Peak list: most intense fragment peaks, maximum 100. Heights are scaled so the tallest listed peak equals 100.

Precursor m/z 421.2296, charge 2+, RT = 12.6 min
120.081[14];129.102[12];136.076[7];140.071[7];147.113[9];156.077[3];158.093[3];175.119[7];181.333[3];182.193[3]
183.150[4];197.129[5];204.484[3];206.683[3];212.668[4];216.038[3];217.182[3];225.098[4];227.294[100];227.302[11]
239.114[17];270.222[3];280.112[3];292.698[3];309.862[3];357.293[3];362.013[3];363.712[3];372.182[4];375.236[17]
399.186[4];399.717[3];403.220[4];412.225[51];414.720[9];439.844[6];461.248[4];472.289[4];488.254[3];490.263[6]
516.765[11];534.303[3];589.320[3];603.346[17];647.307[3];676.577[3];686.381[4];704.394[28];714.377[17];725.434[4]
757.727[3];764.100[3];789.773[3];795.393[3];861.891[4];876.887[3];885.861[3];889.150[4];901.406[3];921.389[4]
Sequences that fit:
  HTLDLSR (99%)
Formula: C35H60N12O12
Error: -0.9 ppm
Intensity explained: 31%
Cleavages seen: 5 of 6
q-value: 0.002
Source protein: Galectin-3-binding protein (LGALS3BP, Q08380)
Location: 131-137
Taxon: Homo sapiens
Neutral mass: 840.445 Da
Order not shown by the fragments: L5-S6
Peaks accounted for: y1-NH3 158.093, y1 175.119, b2 239.114, y3 375.236, precursor-H2O++ 412.225, y4 490.263, y5 603.346, y6-H2O 686.381, y6 704.394

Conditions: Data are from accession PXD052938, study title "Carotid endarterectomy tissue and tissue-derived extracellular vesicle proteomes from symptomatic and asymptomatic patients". The material is from Homo sapiens. Enzyme used for proteolysis: trypsin. Spectra from Orbitrap Exploris 480, fragmentation method HCD.